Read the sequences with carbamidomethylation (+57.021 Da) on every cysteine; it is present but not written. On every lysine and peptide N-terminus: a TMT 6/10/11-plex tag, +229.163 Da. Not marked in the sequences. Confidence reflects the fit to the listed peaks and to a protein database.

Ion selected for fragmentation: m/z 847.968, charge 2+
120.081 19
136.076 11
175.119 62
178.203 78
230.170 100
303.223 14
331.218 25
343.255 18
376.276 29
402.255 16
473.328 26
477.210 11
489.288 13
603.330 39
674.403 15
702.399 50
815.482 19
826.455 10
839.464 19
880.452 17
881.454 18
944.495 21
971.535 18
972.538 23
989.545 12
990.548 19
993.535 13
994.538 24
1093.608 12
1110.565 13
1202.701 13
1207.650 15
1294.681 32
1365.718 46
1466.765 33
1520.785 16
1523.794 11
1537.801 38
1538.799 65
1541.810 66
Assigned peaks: y1 +R 175.119 | y8 880.452 | y9 +I 993.535 | b1 +T 331.218 | b2 +A 402.255 | b3 +S 489.288 | b4 +N 603.330 | b5 +V 702.399 | b6 +I 815.482 | b8 +SS 989.545 | y4-NH3 477.210 | b8-H2O 971.535 | a1 303.223 | a5 674.403 | immonium F 120.081 | whole tag 230.170 | y8 13C 881.454
Sequence: TASNVISSIVFGDR - 0.99
Mods: only the fixed ones
Molecular formula: C71[13C]4H124N19[15N]O24
Cleavages seen: 8 of 13
Protein match: Cytochrome P450 2A12 (Cyp2a12, P56593)
Position in protein: 176-189
Measured neutral mass: 1693.921 Da
Order taken from the database: I9-D13

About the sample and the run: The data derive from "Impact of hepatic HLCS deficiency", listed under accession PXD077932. The sample derives from Mus musculus. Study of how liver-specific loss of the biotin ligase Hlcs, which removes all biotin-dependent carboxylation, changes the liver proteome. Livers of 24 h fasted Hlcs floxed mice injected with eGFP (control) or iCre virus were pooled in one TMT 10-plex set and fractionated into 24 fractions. Experimental condition: run type: fraction series; material: liver; genotype: Hlcs floxed; time: 24 h fasted; tmt mix: eGFP-injected control and iCre-injected Hlcs liver knockout; fraction: 12. Protein cleavage by trypsin. The instrument in this experiment was Orbitrap Fusion Lumos; ions were fragmented by HCD.